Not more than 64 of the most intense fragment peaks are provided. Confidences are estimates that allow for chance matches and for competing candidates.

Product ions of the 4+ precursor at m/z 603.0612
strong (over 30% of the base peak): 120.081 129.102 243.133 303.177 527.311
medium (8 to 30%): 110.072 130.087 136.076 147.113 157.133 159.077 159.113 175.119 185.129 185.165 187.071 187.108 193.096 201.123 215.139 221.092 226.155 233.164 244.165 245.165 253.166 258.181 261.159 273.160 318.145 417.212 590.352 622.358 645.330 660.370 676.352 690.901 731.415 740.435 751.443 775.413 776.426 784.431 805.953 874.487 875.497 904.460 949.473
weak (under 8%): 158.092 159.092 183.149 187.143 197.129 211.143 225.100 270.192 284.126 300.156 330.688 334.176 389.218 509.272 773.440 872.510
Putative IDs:
- VSDGTDSHMVLVDLRPIGVDGAR, probability 90%
Molecular formula: C101H169N31O35S; Theoretical neutral mass: 2408.2118 Da; Intensity explained: 34%; From protein: Serine hydroxymethyltransferase, cytosolic (for, P34898); Species: Neurospora crassa; Observed mass: 2408.216 Da; Cleavage: one end was not made by the enzyme
Peak assignments:
175.12	y1
303.18	y3
784.43	y8
527.31	y10²⁺
690.90	y13²⁺
740.44	y14²⁺
805.95	y15²⁺
874.49	y16²⁺
187.11	b2
158.09	y1-NH3
284.13	b3-H2O
159.11	a2
110.07	imm(H)

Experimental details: The specimen is from Neurospora crassa. Sample details: strain: FGSC 2489; genotype: wild type; medium: Vogel's salts, pre-grown on 2% sucrose; treatment: glucomannodextrins; dose: 2 mM; time: 2 minute. Digest: trypsin. The instrument was Q Exactive.